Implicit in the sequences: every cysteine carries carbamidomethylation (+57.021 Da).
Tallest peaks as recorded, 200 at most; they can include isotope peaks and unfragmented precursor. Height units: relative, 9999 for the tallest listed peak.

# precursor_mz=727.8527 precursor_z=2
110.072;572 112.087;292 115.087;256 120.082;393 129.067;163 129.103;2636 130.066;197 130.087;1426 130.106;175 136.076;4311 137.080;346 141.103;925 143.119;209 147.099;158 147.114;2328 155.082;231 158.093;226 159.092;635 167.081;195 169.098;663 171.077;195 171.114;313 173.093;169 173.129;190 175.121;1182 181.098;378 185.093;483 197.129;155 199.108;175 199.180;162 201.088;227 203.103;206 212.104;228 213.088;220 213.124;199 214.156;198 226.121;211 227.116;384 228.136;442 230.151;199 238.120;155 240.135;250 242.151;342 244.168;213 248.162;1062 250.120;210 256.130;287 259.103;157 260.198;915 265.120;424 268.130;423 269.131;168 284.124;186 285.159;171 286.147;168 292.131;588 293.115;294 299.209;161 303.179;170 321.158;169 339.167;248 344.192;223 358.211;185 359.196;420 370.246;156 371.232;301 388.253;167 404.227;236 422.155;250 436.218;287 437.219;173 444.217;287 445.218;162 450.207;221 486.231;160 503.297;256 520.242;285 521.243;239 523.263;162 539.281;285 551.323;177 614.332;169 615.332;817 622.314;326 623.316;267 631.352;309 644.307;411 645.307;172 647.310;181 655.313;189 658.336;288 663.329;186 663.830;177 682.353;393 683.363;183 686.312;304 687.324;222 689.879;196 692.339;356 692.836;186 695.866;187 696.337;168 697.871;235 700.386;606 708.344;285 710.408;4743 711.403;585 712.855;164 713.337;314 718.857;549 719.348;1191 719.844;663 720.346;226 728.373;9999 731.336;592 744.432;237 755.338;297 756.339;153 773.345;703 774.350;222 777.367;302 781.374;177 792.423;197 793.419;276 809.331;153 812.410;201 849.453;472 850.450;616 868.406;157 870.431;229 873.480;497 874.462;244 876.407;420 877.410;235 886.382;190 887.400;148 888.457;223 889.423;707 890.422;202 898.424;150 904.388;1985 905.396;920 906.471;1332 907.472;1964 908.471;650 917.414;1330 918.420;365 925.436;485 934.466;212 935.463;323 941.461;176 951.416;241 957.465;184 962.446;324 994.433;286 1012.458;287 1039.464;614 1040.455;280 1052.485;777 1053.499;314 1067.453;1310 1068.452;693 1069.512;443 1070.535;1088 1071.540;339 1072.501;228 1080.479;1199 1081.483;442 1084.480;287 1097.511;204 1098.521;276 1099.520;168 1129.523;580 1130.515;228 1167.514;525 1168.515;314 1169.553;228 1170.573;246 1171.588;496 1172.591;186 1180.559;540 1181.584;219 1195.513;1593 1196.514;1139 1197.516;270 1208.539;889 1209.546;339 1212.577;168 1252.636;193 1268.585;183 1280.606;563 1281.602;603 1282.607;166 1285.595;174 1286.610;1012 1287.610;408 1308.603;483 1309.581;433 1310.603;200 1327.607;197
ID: (+42.01)-SRAEAESMYQIK
Probability correct: 40%
Competing matches: -
Neutral mass: 1453.691 Da
Ions assigned:
ion	m/z
R-NH3 immonium	112.087
y1-H2O	129.103
y1-NH3	130.087
y1-H2O 13C	130.106
Y immonium	136.076
Y immonium 13C	137.080
y1	147.114
y2	260.198
y3-H2O	370.246
y3-NH3	371.232
y3	388.253
b4	486.231
y4	551.323
y11++	663.329
y11++ 13C	663.830
b6	686.312
p-H2O++	718.857
p-NH3++	719.348
p-NH3++ 13C	719.844
p-NH3++ 13C2	720.346
b7-H2O	755.338
b7-H2O 13C	756.339
b7	773.345
b7 13C	774.350
b8-H2O	886.382
b8	904.388
b8 13C	905.396
b9	1067.453
b9 13C	1068.452
y9	1098.521
y9 13C	1099.520
a10	1167.514
a10 13C	1168.515
y10	1169.553
b10	1195.513
b10 13C	1196.514
b10 13C2	1197.516
a11	1280.606
a11 13C	1281.602
a11 13C2	1282.607
b11	1308.603

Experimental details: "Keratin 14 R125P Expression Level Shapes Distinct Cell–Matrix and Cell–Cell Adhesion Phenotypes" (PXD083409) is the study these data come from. Sample species: Homo sapiens. Sample details: material: integrin adhesion complexes from keratinocytes; time: 72 h culture; extract: DTBP-crosslinked integrin adhesion complex isolation, in-gel trypsin digestion. Cleaved with trypsin. MS used: Q Exactive HF.